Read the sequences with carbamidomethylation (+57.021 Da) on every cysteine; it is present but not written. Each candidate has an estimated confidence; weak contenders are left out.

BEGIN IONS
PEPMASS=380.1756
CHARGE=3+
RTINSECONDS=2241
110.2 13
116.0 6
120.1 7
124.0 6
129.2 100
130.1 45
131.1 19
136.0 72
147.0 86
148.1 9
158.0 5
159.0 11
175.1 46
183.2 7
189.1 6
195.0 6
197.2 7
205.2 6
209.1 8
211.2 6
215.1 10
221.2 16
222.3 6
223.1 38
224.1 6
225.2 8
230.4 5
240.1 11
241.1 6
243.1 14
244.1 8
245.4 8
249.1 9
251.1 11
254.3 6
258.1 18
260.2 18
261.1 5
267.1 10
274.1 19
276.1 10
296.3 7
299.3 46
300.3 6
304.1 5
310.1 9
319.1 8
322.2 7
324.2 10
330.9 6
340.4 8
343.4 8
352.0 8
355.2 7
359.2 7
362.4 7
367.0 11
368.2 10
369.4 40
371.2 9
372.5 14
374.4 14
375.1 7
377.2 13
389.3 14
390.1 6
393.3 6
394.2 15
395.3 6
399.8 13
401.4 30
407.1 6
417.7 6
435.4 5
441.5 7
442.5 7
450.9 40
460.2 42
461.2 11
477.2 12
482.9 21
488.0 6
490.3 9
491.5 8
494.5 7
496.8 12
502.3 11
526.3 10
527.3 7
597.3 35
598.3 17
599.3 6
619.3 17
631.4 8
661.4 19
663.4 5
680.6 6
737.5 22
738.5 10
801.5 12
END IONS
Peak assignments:
175.1 → y1
274.1 → y2
460.2 → y3
597.3 → y4
299.3 → y4++
801.5 → y6
401.4 → y6++
526.3 → y8++
147.0 → a2
310.1 → a3
482.9 → y7++ or b8++
374.4 → prec-H2O+++
110.2 → immonium H
136.0 → immonium Y
159.0 → immonium W
461.2 → y3 iso1
598.3 → y4 iso1
Sequence: SSYGM[Oxidation]HWVR
Reliability: very strong, 99%
Modified residues: oxidation on M5
Matched intensity: 34%
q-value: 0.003
Precursor neutral mass: 1137.505 Da

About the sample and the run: Organism: Homo sapiens. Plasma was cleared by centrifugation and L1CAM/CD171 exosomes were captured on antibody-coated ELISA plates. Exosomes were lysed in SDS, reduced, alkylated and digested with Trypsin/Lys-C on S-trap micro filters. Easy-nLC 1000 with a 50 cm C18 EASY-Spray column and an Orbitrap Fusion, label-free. The sample: material: neuron-derived exosomes from blood plasma; clinical group: Parkinson disease; extract: L1CAM immunocapture, S-trap tryptic digest. The protease here was trypsin. Instrument: Orbitrap Fusion (fragmentation by HCD). Fragment m/z values are accurate only to about 0.5.